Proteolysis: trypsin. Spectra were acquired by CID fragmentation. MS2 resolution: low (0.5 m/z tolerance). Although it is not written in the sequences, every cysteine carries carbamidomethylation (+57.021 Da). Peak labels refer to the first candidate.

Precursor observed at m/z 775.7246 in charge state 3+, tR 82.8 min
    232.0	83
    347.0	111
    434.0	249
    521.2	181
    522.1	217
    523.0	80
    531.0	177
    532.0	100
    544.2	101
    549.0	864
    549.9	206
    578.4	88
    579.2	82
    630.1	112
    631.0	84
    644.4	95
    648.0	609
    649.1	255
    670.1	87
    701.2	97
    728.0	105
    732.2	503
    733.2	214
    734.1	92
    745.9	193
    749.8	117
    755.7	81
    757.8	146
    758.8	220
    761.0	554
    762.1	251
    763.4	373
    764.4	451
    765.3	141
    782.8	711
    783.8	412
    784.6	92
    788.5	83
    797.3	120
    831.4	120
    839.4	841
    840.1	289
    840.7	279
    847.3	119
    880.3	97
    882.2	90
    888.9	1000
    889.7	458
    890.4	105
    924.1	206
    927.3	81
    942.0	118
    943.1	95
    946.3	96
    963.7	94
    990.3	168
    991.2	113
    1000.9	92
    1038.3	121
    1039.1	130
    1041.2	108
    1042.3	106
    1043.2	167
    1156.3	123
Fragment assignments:
232.0	y2
347.0	y3
434.0	y4
549.0	y5
648.0	y6
761.0	y7
924.1	y8
1038.3	y9
797.3	y14(2+)
522.1	b5
732.2	b7
521.2	b10(2+)
644.4	b12(2+)
701.2	b13(2+)
782.8	b14(2+)
839.4	b15(2+)
888.9	b16(2+)
946.3	b17(2+)
990.3	b18(2+)
531.0	y5-18
630.1	y6-18
523.0	b5 M+1
549.9	y5 M+1
649.1	y6 M+1
733.2	b7 M+1
762.1	y7 M+1
Rank 1: NPNPVPIPLVDMNYLVDSDGR (confidence 99%)
Modifications: none
Chemical formula: C102H161N27O33S
Intensity explained: 58%
Observed mass: 2324.152 Da
Stretches of unproven order: N1-V5, P6-I7, P8-V10, D11-M12, G20-R21